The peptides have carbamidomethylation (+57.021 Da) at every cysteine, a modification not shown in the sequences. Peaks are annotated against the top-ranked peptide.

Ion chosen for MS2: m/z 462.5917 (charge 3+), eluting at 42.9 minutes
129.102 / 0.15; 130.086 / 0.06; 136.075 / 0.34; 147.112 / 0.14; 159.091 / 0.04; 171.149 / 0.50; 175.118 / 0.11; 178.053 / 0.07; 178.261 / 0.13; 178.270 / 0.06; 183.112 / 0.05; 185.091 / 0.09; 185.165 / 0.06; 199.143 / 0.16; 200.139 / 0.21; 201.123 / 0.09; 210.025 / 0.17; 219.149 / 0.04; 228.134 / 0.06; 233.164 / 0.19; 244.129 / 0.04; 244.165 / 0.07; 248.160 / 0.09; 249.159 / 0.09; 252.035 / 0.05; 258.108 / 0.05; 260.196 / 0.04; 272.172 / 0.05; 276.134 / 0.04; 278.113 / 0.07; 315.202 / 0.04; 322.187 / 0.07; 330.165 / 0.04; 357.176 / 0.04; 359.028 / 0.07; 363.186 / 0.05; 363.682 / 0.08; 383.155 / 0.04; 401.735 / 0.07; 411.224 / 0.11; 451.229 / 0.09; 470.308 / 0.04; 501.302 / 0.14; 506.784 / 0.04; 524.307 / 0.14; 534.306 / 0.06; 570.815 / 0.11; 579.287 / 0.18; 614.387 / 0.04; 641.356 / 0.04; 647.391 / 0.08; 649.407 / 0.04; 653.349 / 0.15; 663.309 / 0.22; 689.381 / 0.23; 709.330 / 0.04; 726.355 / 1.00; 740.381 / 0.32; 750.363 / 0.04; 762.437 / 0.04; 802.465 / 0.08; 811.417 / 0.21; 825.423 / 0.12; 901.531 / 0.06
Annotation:
y1-H2O 129.102
y1-NH3 130.086
y1 147.112
a2 200.139
b2 228.134
y2 260.196
y7²⁺ 401.735
y9-H2O²⁺ 506.784
y10-H2O²⁺ 570.815
y6 689.381
y7 802.465
y8 901.531
Possible identities:
1. NLQEVLGEDKLK (90%)
Mods: none | Molecular formula: C60H104N16O21 | Cleavages seen: 6 of 11 | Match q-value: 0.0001 | Residues the ladder does not order: N1-L2, Q3-E4, G7-K10

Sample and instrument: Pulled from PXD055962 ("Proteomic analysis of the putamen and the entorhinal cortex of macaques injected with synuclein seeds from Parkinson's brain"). Baboons were injected in the striatum with small or large alpha-synuclein proteopathic seeds purified from Parkinson's disease brains to study prion-like spreading in primates. Proteomics of the putamen (local) and entorhinal cortex (distant) was performed to assess temporal and spatial responses to seed injection. Proteolysis: trypsin. Instrument: Orbitrap Fusion Lumos (fragmentation by HCD).